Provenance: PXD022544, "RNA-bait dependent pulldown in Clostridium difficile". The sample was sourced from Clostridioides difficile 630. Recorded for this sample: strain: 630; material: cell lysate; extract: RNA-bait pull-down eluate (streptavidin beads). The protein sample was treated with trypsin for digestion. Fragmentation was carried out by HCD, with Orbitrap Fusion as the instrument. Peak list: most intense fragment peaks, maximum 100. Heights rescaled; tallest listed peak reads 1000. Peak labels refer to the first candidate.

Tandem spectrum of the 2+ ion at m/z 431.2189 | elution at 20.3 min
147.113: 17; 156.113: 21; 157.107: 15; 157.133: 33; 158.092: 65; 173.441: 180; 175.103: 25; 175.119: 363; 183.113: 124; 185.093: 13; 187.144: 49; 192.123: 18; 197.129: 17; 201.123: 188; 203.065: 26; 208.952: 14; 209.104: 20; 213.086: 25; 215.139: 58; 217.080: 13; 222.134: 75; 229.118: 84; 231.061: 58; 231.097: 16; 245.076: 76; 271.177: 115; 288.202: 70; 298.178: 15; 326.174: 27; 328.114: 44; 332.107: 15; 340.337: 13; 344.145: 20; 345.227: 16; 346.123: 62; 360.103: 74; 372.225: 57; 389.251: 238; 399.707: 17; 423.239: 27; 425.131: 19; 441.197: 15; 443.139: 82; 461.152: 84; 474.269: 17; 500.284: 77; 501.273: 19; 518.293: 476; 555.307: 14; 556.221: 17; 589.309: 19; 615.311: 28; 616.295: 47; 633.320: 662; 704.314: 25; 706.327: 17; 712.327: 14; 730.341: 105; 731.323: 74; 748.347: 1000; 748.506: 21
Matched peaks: 175.12 [y1 +R], 288.20 [y2 +L], 389.25 [y3 +T], 518.29 [y4 +E], 633.32 [y5 +D], 748.35 [y6 +D], 229.12 [b2 +ID], 344.15 [b3 +D], 157.11 [y1-H2O], 158.09 [y1-NH3], 271.18 [y2-NH3], 372.23 [y3-NH3], 500.28 [y4-H2O], 615.31 [y5-H2O], 616.30 [y5-NH3], 730.34 [y6-H2O], 731.32 [y6-NH3], 556.22 [b5-H2O], 201.12 [a2], 187.14 [TL-CO internal], 197.13 [TL-H2O internal], 203.07 [DD-CO internal], 213.09 [ET-H2O internal], 215.14 [TL internal], 217.08 [DE-CO internal], 231.06 [DD internal], 231.10 [ET internal], 245.08 [DE internal], 328.11 [DET-H2O internal], 346.12 [DET internal], 360.10 [DDE internal], 461.15 [DDET internal]
Best candidate: IDDETLR (99%)
Modified residues: none
Calculated monoisotopic mass: 860.4240 Da
Share of listed intensity explained: 82%
Bonds covered: 6 of 6
Species: Clostridioides difficile
Neutral mass: 860.423 Da
Residues whose order the peaks leave open: none